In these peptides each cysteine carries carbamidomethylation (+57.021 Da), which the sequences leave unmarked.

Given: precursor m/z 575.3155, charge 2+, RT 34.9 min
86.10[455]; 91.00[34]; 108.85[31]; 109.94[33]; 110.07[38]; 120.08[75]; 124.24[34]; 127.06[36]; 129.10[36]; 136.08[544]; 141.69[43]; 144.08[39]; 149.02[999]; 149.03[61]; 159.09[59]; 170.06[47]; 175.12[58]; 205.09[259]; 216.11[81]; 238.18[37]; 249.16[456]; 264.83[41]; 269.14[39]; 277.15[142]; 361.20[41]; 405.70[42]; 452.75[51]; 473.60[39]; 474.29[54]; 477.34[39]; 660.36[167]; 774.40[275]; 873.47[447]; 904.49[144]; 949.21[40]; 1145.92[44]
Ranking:
  YLVNWIWR (prob. 99%)
Mods: none
Chemical formula: C58H80N14O11
Precursor mass error: +2.9 ppm
Share of listed intensity explained: 53%
Cleavages seen: 6 of 7
Source protein: ER lumen protein-retaining receptor 2 (KDELR2, P33947)
Species: Homo sapiens
Observed mass: 1148.616 Da
Annotated peaks: Imm-Y (136.08); a2 (249.16); Imm-L/I (86.10); y6 (873.47); y5 (774.40); y4 (660.36); b2 (277.15); Imm-W (159.09); y1 (175.12); y3 (474.29); y2 (361.20)

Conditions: The sample derives from Homo sapiens. Fragmentation type: HCD.